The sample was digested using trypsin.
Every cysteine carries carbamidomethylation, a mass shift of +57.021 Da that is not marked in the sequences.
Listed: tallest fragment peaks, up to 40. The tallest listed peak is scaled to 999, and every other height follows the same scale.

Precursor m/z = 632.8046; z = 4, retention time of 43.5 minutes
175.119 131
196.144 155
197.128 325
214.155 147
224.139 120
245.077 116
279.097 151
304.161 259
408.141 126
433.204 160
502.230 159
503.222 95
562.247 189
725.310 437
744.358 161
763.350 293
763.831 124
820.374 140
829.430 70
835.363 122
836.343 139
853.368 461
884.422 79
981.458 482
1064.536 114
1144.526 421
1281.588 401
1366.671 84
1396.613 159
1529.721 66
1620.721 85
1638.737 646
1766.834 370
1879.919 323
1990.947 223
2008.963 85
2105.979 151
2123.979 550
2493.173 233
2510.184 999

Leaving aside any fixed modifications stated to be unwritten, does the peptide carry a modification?
No modifications to list.

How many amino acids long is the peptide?
Peptide length = 19 residues.

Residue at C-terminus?
Arginine, i.e. R.

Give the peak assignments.
mz,ion
175.119,y1
214.155,a2
224.139,b2-H2O
245.077,internal DE
279.097,internal YD
304.161,y2
408.141,internal YDE
433.204,y3
502.230,b4-H2O
562.247,y4
725.310,y5
744.358,b6-H2O
835.363,y6-H2O
836.343,y6-NH3
853.368,y6
981.458,y7
1144.526,y8
1281.588,y9
1366.671,b11-H2O
1396.613,y10
1529.721,b12-H2O
1620.721,y12-H2O
1638.737,y12
1766.834,y13
1879.919,y14
1990.947,y15-H2O
2008.963,y15
2105.979,y16-H2O
2123.979,y16

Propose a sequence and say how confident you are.
* QLYDELKLEDHYKQYEEER (confidence 0.99)

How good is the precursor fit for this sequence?
With a calculated m/z of 632.8040, the error comes to +1.0 ppm.